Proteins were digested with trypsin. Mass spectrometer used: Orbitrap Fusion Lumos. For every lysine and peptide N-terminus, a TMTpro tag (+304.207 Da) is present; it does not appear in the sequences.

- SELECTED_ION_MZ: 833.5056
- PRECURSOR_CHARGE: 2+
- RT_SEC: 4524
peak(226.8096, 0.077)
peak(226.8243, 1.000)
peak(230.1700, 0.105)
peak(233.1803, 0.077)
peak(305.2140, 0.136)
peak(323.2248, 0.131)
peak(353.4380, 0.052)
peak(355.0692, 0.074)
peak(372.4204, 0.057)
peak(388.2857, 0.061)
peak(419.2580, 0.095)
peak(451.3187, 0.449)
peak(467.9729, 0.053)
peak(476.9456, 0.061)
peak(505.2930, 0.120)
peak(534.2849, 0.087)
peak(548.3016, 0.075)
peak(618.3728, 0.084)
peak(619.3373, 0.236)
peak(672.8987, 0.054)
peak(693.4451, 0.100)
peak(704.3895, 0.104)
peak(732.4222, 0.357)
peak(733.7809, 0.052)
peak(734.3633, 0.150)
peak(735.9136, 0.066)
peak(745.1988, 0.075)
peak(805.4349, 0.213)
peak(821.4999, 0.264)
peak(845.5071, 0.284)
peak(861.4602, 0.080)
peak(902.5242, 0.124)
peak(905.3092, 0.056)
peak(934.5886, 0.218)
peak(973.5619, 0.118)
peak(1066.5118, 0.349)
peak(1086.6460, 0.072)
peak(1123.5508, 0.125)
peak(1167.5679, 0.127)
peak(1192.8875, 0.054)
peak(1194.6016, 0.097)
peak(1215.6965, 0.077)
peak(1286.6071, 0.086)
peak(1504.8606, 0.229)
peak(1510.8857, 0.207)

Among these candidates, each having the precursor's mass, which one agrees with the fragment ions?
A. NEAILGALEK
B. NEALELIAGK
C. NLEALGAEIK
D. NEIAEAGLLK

(A)
Matched ions (b and y): 13 for A, 8 for B, 10 for C and 7 for D.

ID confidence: confident, 99%
Identified fragments: {"305.2140": "whole tag", "419.2580": "b1", "451.3187": "y1", "548.3016": "b2", "619.3373": "b3", "693.4451": "y3", "732.4222": "b4", "821.4999": "y5", "845.5071": "b5", "902.5242": "b6", "934.5886": "y6", "973.5619": "b7", "1086.6460": "b8", "1215.6965": "b9"}